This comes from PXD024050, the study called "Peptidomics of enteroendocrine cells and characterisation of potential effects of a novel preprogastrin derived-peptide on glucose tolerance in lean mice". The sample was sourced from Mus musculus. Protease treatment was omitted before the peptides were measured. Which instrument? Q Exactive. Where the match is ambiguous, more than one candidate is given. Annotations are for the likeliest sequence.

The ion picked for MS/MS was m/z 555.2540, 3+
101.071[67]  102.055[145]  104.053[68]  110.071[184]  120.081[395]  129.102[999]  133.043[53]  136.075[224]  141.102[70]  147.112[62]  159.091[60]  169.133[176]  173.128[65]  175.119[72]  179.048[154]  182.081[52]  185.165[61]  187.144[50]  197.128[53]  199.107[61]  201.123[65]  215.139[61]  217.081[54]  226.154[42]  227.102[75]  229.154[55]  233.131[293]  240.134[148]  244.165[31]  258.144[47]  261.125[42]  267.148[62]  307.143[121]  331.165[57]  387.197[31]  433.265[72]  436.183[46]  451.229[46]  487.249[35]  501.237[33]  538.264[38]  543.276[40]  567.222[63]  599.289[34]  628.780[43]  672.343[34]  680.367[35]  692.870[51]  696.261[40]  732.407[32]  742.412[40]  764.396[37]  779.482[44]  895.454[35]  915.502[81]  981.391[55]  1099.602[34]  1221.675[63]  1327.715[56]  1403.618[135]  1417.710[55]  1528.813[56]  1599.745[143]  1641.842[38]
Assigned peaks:
m/z 179.05: y1
m/z 307.14: y2
m/z 436.18: y3
m/z 567.22: y4
m/z 696.26: y5
m/z 981.39: y8
m/z 628.78: y10^2+
m/z 1403.62: y11
m/z 261.13: b2
m/z 197.13: b2-CH4SO
m/z 233.13: a2
m/z 538.26: internal-FFKD
m/z 102.06: Imm-E
m/z 104.05: Imm-M
m/z 120.08: Imm-F
m/z 133.04: Imm-C(cam)
Peptide call: M(+15.99)IFFKDGLEMEKC(+57.02), probability 99%
Modified residues: oxidation on M1 and carbamidomethylation on C13
Precursor mass error: -3.2 ppm
Bonds covered: 8 of 12
Taxon: Mus musculus